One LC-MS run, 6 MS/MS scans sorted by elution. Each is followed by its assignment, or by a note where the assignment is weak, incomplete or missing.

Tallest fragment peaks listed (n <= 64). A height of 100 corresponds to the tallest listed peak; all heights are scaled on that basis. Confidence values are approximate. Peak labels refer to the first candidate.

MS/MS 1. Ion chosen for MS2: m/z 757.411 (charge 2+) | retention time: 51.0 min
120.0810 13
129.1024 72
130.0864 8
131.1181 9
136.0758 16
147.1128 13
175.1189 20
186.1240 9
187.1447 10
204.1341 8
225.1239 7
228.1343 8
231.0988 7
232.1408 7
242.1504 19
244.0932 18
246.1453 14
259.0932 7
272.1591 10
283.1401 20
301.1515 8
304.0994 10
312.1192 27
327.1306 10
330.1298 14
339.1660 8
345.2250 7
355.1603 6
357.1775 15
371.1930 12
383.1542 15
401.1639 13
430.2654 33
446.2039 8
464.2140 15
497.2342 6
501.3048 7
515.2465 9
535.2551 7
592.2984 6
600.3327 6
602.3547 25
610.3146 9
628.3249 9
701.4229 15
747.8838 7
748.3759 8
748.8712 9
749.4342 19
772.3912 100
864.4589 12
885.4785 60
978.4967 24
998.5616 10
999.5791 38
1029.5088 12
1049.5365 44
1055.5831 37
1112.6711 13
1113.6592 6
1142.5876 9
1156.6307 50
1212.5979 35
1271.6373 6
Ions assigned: 175.12: y1, 232.14: y2, 272.16: int TGI, 339.17: b3-H2O, 345.23: y3, 357.18: b3, 497.23: b5-H2O, 515.25: b5, 600.33: a6, 610.31: b6-H2O, 628.32: b6, 772.39: y7, 885.48: y8, 998.56: y9, 1055.58: y10, 1156.63: y11
Candidate peptides:
1. LDQTGILPNSEIGR via the M+1 peak, probability 98%
Calculated mass: 1511.7944 Da
Explained intensity: 33%
Order taken from the database: L1-Q3, P8-E11

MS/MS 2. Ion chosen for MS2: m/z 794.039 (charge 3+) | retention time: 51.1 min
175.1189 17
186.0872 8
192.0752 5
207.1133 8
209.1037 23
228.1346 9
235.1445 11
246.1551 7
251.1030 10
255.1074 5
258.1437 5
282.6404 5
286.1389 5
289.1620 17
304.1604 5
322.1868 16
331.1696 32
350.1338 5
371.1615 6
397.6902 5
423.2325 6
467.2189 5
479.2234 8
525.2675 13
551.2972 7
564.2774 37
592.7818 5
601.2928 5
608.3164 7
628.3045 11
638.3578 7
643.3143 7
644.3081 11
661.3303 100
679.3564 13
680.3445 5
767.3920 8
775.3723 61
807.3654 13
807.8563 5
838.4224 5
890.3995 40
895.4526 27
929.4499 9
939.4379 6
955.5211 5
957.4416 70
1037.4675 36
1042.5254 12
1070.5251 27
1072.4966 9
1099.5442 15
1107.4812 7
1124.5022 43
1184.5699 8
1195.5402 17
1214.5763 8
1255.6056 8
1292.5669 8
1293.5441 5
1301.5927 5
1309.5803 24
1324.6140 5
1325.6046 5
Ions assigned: 175.12: y1, 186.09: int QG, 209.10: b2, 228.13: int IN, 282.64: y4++, 304.16: y2, 322.19: b3, 331.17: y5++, 350.13: int ADY, 397.69: b8++, 423.23: b4, 467.22: y3, 479.22: b9++, 551.30: b5, 564.28: y4, 592.78: b11++, 608.32: b6, 628.30: b12++, 643.31: y5-H2O, 644.31: y5-NH3, 661.33: y5, 679.36: b7, 775.37: y6, 890.40: y7, 929.45: a9, 939.44: b9-H2O, 957.44: b9, 1037.47: y8, 1042.53: a10, 1070.53: b10, 1107.48: y9-NH3, 1124.50: y9, 1184.57: b11, 1195.54: y10, 1255.61: b12, 1292.57: y11-NH3, 1309.58: y11, 1324.61: b13-H2O, 1325.60: b13-NH3
Candidate peptides:
1. AHLTQGADYINASFDNPPYER via the M+1 peak, probability 99%
Calculated mass: 2378.0927 Da
Explained intensity: 77%
Order taken from the database: A1-H2

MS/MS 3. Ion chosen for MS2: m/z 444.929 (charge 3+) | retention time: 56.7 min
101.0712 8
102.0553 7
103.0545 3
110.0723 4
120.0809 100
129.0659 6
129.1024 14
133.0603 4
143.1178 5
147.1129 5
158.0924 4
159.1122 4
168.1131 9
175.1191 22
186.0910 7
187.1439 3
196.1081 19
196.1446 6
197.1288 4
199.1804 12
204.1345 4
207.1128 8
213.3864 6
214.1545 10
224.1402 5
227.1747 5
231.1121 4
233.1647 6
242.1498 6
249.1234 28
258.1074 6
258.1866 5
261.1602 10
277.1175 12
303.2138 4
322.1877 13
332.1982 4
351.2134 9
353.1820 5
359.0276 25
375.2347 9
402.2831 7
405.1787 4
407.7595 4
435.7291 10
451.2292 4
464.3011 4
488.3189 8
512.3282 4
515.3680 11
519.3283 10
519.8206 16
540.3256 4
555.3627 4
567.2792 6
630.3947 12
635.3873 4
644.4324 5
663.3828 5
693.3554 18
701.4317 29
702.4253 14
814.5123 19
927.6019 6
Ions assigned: 101.07: immonium Q, 102.06: immonium E, 120.08: immonium F, 158.09: y1-NH3, 175.12: y1, 199.18: int LI-CO, 214.15: int QL-CO, 227.17: int LI, 242.15: int QL, 249.12: a2, 258.11: int EQ, 258.19: y4++, 277.12: b2, 303.21: y2, 351.21: y6++, 402.28: y3, 405.18: b3, 407.76: y7++, 464.30: y8++, 515.37: y4, 519.33: y9-H2O++, 519.82: y9-NH3++, 630.39: y5, 701.43: y6, 814.51: y7, 927.60: y8
Candidate peptides:
1. FEQLIADLVKR via the M+1 peak, probability 99%
Calculated mass: 1330.7609 Da
Explained intensity: 56%
Order taken from the database: F1-E2

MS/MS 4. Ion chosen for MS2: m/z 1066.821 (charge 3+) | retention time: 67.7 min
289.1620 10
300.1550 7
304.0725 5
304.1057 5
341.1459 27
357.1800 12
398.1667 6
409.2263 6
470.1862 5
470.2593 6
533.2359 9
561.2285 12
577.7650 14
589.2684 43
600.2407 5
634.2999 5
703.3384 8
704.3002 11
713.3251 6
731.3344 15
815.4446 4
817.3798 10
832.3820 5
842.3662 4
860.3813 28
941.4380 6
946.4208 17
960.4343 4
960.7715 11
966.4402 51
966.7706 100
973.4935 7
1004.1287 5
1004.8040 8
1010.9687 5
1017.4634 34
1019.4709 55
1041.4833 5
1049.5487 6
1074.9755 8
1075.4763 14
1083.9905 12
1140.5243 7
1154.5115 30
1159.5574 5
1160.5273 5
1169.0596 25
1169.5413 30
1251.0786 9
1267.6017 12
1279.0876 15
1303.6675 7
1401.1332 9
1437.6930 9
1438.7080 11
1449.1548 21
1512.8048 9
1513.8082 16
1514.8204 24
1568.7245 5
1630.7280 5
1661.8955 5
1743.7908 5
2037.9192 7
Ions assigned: 289.16: y2, 300.16: b3, 341.15: int PEN, 398.17: int PGGEG, 470.19: int EPEN, 561.23: int PGGEGY, 577.77: y10++, 589.27: y5, 634.30: y11++, 704.30: y6, 817.38: y7, 832.38: a9, 842.37: b9-H2O, 860.38: b9, 946.42: y8, 966.44: y27+++, 966.77: y27+++ isotope, 1004.13: y28+++, 1010.97: y18-NH3++, 1017.46: y9, 1019.47: y18++, 1074.98: y19-H2O++, 1075.48: y19-NH3++, 1083.99: y19++, 1140.52: y20++, 1154.51: y10, 1160.53: y21-NH3++, 1169.06: y21++, 1267.60: y11, 1279.09: y23++, 1437.69: y13, 1438.71: y13 isotope, 1449.15: y27++, 1568.72: y14, 2037.92: y18
Candidate peptides:
1. GEIPGGEGYGIEPENEMGLLHAEIDGNENR via the M+2 peak, probability 99%
Calculated mass: 3195.4415 Da
Explained intensity: 72%
Order taken from the database: G1-E2, P4-E7, G8-Y9, P13-E16, G18-L19, G26-E28, N29-R30

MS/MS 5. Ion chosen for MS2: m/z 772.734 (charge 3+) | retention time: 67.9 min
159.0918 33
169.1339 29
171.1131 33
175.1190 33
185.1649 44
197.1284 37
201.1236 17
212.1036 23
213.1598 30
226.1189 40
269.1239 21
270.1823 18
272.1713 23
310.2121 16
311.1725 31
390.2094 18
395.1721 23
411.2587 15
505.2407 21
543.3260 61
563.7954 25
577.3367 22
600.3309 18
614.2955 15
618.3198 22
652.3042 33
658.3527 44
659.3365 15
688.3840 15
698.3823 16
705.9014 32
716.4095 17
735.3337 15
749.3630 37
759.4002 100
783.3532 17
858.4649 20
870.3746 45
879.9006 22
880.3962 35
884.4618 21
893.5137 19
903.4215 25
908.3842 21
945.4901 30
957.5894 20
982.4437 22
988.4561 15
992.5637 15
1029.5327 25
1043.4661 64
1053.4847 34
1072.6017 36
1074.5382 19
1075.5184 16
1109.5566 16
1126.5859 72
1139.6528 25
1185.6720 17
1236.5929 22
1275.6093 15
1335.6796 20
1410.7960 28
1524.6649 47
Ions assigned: 171.11: b2, 270.18: b3, 577.34: y5, 893.51: y8, 1139.65: y10
Candidate peptides:
1. GIVFNDDGMQVFVTSKPVFSK via the M+1 peak, probability 75%
2. another sequence or form, probability 25%

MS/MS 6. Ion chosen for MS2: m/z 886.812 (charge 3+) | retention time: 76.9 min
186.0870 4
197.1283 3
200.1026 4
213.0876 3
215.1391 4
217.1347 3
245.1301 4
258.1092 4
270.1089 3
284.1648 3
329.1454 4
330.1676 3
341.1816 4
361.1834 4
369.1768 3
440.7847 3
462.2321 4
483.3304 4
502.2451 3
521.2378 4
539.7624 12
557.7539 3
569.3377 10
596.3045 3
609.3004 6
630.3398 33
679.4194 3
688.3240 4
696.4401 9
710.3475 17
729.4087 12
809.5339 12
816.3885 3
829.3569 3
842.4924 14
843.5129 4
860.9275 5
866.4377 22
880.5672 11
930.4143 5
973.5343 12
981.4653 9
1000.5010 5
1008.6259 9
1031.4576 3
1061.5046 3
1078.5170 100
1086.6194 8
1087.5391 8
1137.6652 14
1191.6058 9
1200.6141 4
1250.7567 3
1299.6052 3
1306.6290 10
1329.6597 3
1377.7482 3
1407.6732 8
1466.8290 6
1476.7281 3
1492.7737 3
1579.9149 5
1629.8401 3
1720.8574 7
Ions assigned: 197.13: int LT-H2O, 200.10: int AQ, 213.09: int PD, 215.14: int LT, 258.11: int QE, 270.11: int PDG, 329.15: int AQE, 330.17: int LTD, 361.18: y3, 369.18: int PDGV, 440.78: b8++, 462.23: y4, 483.33: b4, 539.76: y10++, 569.34: b10++, 596.30: y11++, 609.30: y5, 679.42: b6-NH3, 696.44: b6, 710.35: y6, 809.53: b7, 866.44: y8, 880.57: b8, 981.47: y9, 1008.63: b9, 1078.52: y10, 1137.67: b10, 1191.61: y11, 1250.76: b11, 1306.63: y12, 1407.67: y13, 1466.83: b13, 1579.91: b14
Candidate peptides:
1. KIQLNVLAQELTDLPDGVTFTGER via the M+1 peak, probability 99%
Calculated mass: 2656.4072 Da
Explained intensity: 64%
Order taken from the database: K1-L4, N5-V6, G17-V18, G22-R24

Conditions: The sample comes from Maribacter sp. MAR_2009_72. The study asks how particle-associated Maribacter strains degrade laminarin without a canonical polysaccharide utilization locus. Maribacter sp. MAR_2009_72 was grown on limiting casamino acids alone or with added laminarin, glucose or galactose, in triplicate cultures, and whole-cell proteomes were compared. The proteins underwent trypsin digestion. These are HCD spectra acquired on Q Exactive HF.